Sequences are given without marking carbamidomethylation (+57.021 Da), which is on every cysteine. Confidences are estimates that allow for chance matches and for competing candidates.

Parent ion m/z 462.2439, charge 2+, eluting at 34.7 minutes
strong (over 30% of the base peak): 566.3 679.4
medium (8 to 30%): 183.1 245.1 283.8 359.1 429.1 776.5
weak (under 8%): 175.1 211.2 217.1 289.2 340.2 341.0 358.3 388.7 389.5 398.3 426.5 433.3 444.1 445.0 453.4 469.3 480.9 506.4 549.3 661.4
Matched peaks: 175.1 is y1; 217.1 is a2; 245.1 is b2; 283.8 is y4++; 340.2 is b3-H2O; 358.3 is b3; 388.7 is y6++; 469.3 is y3; 549.3 is y4-NH3; 566.3 is y4; 679.4 is y5; 776.5 is y6
Shortlist:
#1 FPLPYMR (high, 99%)
Modified residues: none; Molecular formula: C45H66N10O9S; Error: -0.3 ppm; Intensity explained: 76%; Bonds covered: 5 of 6

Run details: Conditions of this sample: run type: fraction series; organism: Candidatus Nanohaloarchaeum antarcticus with Halorubrum lacusprofundi (enrichment co-culture); material: cells (whole cell protein extract); extract: SDS-PAGE gel slice, in-gel trypsin digest; fraction: gel slice 175-315 kDa. Enzyme used for proteolysis: trypsin. Spectra were acquired on Orbitrap Fusion Lumos. Low-resolution MS/MS; allow 0.5 m/z on fragment masses.